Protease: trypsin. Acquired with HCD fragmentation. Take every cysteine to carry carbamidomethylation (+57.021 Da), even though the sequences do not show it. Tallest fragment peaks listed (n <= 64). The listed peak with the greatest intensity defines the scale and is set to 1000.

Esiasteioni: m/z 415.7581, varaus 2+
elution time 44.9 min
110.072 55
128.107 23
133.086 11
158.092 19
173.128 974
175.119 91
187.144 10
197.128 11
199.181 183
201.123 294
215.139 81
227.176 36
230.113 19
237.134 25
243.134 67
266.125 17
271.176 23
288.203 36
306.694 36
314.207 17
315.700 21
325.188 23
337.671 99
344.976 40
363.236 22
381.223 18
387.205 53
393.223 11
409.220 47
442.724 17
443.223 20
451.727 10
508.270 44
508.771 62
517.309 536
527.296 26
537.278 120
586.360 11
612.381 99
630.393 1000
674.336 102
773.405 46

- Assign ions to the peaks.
  158.092 = y1-NH3 | 173.128 = a2 | 175.119 = y1 | 187.144 = LT-CO internal | 197.128 = LT-H2O internal | 199.181 = LL-CO internal | 201.123 = b2 | 215.139 = LT internal | 227.176 = LL internal | 230.113 = TQ internal | 271.176 = y2-NH3 | 288.203 = y2 | 306.694 = y5-H2O^2+ | 314.207 = b3 | 315.700 = y5^2+ | 363.236 = y6-H2O^2+ | 517.309 = y4 | 612.381 = y5-H2O | 630.393 = y5

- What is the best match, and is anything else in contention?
  SLLTQLR
Reliability: high

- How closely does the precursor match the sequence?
  Computed m/z 415.7584, giving -0.6 ppm error.

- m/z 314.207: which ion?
  m/z 314.207 is identified as b3, representing the first 3 residues (SLL), charge 1+.

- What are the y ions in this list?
  y1, y2, y4 and y5.

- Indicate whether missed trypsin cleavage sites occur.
  No, none.